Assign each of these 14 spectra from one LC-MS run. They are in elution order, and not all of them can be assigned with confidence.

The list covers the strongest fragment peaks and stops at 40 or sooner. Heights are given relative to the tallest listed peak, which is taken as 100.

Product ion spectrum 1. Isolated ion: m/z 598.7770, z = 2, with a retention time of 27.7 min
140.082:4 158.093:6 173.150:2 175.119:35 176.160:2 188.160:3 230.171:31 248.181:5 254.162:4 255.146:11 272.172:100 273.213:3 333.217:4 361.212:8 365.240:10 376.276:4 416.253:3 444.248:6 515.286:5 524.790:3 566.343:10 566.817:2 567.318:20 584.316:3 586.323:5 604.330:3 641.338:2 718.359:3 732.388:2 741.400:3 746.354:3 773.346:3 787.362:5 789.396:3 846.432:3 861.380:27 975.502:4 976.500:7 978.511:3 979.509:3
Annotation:
mz,ion
175.119,y1
272.172,y2
361.212,b1
158.093,y1-NH3
254.162,y2-H2O
255.146,y2-NH3
444.248,b2-CH4SO
515.286,b3-CH4SO
586.323,b4-CH4SO
746.354,b5-CH4SO
861.380,b6-CH4SO
333.217,a1
230.171,whole tag
Proposed sequence: [TMT6plex]-MM[Oxidation]AAC[Carbamidomethyl]DPR [about even, 45%]

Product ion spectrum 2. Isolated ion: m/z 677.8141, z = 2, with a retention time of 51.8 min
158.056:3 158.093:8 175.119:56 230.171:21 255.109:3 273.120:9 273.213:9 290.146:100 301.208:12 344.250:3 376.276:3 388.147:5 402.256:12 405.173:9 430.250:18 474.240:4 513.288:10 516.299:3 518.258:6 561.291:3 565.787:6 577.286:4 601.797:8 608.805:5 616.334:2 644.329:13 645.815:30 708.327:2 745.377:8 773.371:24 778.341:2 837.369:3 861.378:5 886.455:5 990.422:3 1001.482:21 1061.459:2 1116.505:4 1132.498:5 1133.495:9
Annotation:
mz,ion
175.119,y1
290.146,y2
405.173,y3
518.258,y4
778.341,y6
301.208,b1
430.250,b2
577.286,b3
708.327,b4
837.369,b5
158.093,y1-NH3
273.120,y2-NH3
388.147,y3-NH3
861.378,y7-CH4SO
990.422,y8-CH4SO
513.288,b3-CH4SO
644.329,b4-CH4SO
773.371,b5-CH4SO
886.455,b6-CH4SO
1001.482,b7-CH4SO
1116.505,b8-CH4SO
273.213,a1
402.256,a2
645.815,precursor-CH4SO++
230.171,whole tag
Proposed sequence: [TMT6plex]-AEM[Oxidation]MELN[Deamidated]DR [highly likely, 95%]
PTMs: a TMT 6/10/11-plex tag on the N-terminus, oxidation on M3 and deamidation on N7 | Chemical formula: C51[13C]4H92N13[15N]O21S2 | Precursor error: +2.1 ppm | Bond coverage: 8 of 8

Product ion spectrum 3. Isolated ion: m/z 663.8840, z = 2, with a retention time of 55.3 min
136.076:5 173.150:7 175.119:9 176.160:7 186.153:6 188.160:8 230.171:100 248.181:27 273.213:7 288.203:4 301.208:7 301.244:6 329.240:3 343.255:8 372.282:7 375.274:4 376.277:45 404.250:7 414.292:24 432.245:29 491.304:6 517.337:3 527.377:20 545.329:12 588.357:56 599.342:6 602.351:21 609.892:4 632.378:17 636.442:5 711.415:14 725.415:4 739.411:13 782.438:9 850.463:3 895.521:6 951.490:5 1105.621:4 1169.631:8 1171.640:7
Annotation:
mz,ion
376.277,y1
491.304,y2
588.357,y3
725.415,y4
782.438,y5
895.521,y6
432.245,b1
545.329,b2
602.351,b3
739.411,b4
951.490,b6
404.250,a1
517.337,a2
711.415,a4
230.171,whole tag
Proposed sequence: [TMT6plex]-W[Oxidation]LGHPDK[TMT6plex] [highly likely, 90%]
PTMs: a TMT 6/10/11-plex tag on the N-terminus, oxidation on W1 and a TMT 6/10/11-plex tag on K7 | Chemical formula: C56[13C]8H97N13[15N]2O15 | Precursor error: +2.8 ppm | Bond coverage: 6 of 6

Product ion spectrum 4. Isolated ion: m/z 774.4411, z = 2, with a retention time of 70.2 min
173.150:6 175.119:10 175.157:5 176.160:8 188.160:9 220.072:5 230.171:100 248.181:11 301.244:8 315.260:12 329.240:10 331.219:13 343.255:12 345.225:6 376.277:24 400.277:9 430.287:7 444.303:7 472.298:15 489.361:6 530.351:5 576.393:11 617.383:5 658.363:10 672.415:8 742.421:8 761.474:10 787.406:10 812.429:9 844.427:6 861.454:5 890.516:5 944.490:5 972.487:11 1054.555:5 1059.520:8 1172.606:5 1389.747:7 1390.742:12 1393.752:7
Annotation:
mz,ion
376.277,y1
489.361,y2
576.393,y3
761.474,y5
890.516,y6
343.255,b1
472.298,b2
658.363,b3
787.406,b4
844.427,b5
972.487,b6
1059.520,b7
1172.606,b8
315.260,a1
444.303,a2
944.490,a6
230.171,whole tag
Proposed sequence: [TMT6plex]-LEE[Carbamidomethyl]EGQSLK[TMT6plex] [highly likely, 90%]
PTMs: a TMT 6/10/11-plex tag on the N-terminus, carbamidomethylation on E3 and a TMT 6/10/11-plex tag on K9 | Chemical formula: C61[13C]8H116N14[15N]2O23 | Precursor error: +4.4 ppm | Bond coverage: 8 of 8

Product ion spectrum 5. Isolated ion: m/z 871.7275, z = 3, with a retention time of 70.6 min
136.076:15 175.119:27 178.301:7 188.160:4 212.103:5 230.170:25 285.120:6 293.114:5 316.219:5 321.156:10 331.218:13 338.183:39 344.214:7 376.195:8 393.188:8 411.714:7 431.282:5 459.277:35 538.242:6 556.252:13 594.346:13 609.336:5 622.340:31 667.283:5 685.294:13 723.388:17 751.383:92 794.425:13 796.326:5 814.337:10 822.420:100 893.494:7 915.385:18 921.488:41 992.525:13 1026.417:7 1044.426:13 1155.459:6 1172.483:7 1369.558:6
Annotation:
mz,ion
175.119,y1
338.183,y2
556.252,y3
685.294,y4
814.337,y5
915.385,y6
1044.426,y7
1172.483,y8
331.218,b1
459.277,b2
622.340,b3
751.383,b4
822.420,b5
921.488,b6
992.525,b7
321.156,y2-NH3
538.242,y3-H2O
667.283,y4-H2O
796.326,y5-H2O
1026.417,y7-H2O
1155.459,y8-NH3
1369.558,y10-CH4SO
431.282,a2
594.346,a3
723.388,a4
794.425,a5
893.494,a6
293.114,int. YE
136.076,imm(Y)
230.170,whole tag
Proposed sequence: [TMT6plex]-TQYEAVATSNM[Oxidation]QETEEW[Dioxidation]YR [highly likely, 90%]
PTMs: a TMT 6/10/11-plex tag on the N-terminus, oxidation on M11 and dioxidation on W17 | Chemical formula: C108[13C]4H166N27[15N]O42S | Precursor error: +2.6 ppm | Bond coverage: 15 of 18

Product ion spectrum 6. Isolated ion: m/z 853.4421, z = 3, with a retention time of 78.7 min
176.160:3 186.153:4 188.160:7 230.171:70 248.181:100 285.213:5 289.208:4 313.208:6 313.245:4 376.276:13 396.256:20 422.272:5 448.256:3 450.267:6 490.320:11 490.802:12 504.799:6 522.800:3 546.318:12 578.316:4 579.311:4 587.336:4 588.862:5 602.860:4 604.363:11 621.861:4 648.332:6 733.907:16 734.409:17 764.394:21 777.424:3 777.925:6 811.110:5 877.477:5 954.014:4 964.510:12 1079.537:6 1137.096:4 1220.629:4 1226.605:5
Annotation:
mz,ion
376.276,y1
490.320,y2
604.363,y3
764.394,y4
877.477,y5
964.510,y6
1079.537,y7
1226.605,y8
587.336,y3-NH3
450.267,b2-CH4SO
579.311,b3-CH4SO
230.171,whole tag
Proposed sequence: [TMT6plex]-M[Oxidation]HESMK[TMT6plex]LFDSIC[Carbamidomethyl]NNK[TMT6plex] via the M+1 peak [more likely than not, 70%]; alternatively [TMT6plex]-MHESM[Oxidation]K[TMT6plex]LFDSIC[Carbamidomethyl]NNK[TMT6plex] via the M+1 peak [less likely, 20%]
These differ only in where the modification sits.

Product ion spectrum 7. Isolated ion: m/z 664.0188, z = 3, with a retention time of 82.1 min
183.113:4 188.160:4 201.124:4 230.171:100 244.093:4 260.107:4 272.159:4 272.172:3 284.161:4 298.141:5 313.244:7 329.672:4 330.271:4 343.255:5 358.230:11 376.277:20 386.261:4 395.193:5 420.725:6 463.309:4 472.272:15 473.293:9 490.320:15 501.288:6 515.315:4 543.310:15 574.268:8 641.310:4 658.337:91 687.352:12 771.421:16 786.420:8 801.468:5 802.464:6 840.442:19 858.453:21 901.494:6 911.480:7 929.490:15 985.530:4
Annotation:
mz,ion
376.277,y1
490.320,y2
358.230,b1
472.272,b2
543.310,b3
658.337,b4
771.421,b5
858.453,b6
929.490,b7
473.293,y2-NH3
801.468,y5-H2O
641.310,b4-NH3
840.442,b6-H2O
911.480,b7-H2O
515.315,a3
901.494,a7
183.113,int. IS-H2O
201.124,int. IS
272.159,int. ISA
230.171,whole tag
Proposed sequence: [TMT6plex]-QNADISAMQ[Ammonia-loss]DTINK[TMT6plex] [more likely than not, 70%]

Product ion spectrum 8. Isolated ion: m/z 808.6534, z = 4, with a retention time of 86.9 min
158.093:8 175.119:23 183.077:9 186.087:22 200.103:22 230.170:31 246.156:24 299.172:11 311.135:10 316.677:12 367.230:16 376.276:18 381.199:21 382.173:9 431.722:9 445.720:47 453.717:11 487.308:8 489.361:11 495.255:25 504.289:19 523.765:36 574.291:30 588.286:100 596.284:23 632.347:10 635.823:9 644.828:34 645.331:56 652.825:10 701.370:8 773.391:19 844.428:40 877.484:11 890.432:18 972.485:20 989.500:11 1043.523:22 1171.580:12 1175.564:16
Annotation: nothing assigned
Proposed sequence: not identified

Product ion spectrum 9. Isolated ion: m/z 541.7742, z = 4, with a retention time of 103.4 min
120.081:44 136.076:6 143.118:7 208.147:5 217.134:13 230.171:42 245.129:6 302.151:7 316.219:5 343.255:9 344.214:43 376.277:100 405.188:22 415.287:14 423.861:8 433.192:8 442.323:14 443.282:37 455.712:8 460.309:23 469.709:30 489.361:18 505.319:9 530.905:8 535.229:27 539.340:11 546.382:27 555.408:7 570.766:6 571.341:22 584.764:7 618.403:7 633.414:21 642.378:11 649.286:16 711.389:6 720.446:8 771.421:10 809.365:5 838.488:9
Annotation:
mz,ion
376.277,y1
489.361,y2
546.382,y3
633.414,y4
720.446,y5
344.214,b1
443.282,b2
571.341,b3
642.378,b4
809.365,b5
316.219,a1
415.287,a2
120.081,imm(F)
230.171,whole tag
Proposed sequence: [TMT6plex]-NVQAEEMVEFSSGLK[TMT6plex] and a calcium ion in place of two protons (+37.947 Da), position not fixed by the fragments [highly likely, 90%]

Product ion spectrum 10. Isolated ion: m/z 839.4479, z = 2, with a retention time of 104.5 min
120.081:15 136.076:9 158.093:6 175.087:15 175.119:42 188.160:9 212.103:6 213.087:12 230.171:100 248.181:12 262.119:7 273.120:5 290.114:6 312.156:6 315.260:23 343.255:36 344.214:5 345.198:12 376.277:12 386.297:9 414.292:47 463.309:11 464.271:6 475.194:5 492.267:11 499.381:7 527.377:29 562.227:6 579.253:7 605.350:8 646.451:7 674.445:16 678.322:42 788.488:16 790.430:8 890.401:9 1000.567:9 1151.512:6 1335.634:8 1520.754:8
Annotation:
mz,ion
175.119,y1
579.253,y4
678.322,y5
890.401,y7
1151.512,y9
1335.634,y11
343.255,b1
414.292,b2
527.377,b3
674.445,b4
788.488,b5
1000.567,b7
158.093,y1-NH3
273.120,y2-NH3
475.194,y3-NH3
562.227,y4-NH3
315.260,a1
386.297,a2
499.381,a3
646.451,a4
212.103,int. NP
213.087,int. PD
262.119,int. FN
290.114,int. SW[Oxidation]
312.156,int. PDV
120.081,imm(F)
230.171,whole tag
Proposed sequence: [TMT6plex]-LALFNPDVSW[Oxidation]DR [more likely than not, 75%]

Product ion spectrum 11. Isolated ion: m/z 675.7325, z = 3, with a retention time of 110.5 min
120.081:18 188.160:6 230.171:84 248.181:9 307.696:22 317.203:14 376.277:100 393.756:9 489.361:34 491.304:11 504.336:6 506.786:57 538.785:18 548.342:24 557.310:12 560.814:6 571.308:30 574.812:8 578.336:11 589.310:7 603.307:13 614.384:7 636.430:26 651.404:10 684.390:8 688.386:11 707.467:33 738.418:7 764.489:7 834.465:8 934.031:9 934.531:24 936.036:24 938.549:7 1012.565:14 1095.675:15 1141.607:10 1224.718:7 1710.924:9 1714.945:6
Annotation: nothing assigned
Proposed sequence: no peptide assigned

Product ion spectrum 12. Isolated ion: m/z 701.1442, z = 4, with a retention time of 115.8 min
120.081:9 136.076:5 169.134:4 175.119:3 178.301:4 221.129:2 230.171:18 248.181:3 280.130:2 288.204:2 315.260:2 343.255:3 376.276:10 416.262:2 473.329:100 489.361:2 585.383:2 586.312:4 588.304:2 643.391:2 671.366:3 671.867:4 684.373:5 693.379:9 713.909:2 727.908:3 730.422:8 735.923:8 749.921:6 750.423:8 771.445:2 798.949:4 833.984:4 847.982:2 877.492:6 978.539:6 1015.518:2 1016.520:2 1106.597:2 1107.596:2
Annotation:
mz,ion
175.119,y1
288.204,y2
416.262,y3
643.391,y5
730.422,y6
877.492,y7
978.539,y8
1106.597,y9
343.255,b1
585.383,b3
771.445,b5
1015.518,b7
586.312,b8++
693.379,b10++
749.921,b11++
847.982,b13++
750.423,y13-NH3++
684.373,b10-H2O++
315.260,a1
120.081,imm(F)
230.171,whole tag
1016.520,b7 isotope
1107.596,y9 isotope
Proposed sequence: [TMT6plex]-LLEGEEN[Deamidated]RITIPVQTFSNLQIR via the M+1 peak [highly likely, 90%]
PTMs: a TMT 6/10/11-plex tag on the N-terminus and deamidation on N7 | Chemical formula: C121[13C]4H207N32[15N]O39 | Bond coverage: 15 of 21

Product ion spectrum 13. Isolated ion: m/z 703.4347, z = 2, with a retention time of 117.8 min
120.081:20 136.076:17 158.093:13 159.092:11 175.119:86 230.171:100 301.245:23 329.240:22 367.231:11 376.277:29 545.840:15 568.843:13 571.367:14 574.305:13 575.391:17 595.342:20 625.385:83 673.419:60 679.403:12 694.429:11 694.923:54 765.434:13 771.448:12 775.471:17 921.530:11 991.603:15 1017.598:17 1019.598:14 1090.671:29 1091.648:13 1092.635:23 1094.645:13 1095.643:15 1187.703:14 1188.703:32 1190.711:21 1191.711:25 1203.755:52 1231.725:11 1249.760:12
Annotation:
mz,ion
175.119,y1
329.240,b1
571.367,b3
1019.598,b7
158.093,y1-NH3
301.245,a1
991.603,a7
694.429,precursor-H2O++
694.923,precursor-NH3++
230.171,whole tag
Proposed sequence: [TMT6plex]-VLEAELLVLR plus a sodium ion in place of a proton (+21.982 Da), site not determined [about even, 40%]

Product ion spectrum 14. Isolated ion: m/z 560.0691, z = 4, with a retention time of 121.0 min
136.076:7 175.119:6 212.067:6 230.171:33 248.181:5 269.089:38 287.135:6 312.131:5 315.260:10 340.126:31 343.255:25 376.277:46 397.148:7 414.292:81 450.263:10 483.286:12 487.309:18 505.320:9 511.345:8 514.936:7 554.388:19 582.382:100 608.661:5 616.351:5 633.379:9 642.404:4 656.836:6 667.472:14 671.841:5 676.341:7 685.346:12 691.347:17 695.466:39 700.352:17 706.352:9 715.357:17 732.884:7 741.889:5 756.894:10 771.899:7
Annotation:
mz,ion
376.277,y1
505.320,y2
633.379,y3
671.841,y10++
715.357,y11++
771.899,y12++
343.255,b1
414.292,b2
511.345,b3
582.382,b4
695.466,b5
487.309,y2-H2O
616.351,y3-NH3
706.352,y11-H2O++
315.260,a1
554.388,a4
667.472,a5
230.171,whole tag
Proposed sequence: [TMT6plex]-IAPALISSGISVVEQEK[TMT6plex] + a calcium ion in place of two protons (+37.947 Da) (site open) [highly likely, 90%]

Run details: The biological material was derived from Mus musculus. Sample details: material: spinal cord, Triton X-100 insoluble fraction; extract: 0.5% Triton X-100 insoluble fraction. Digestion enzyme: trypsin. The mass spectrometer was Orbitrap Fusion Lumos.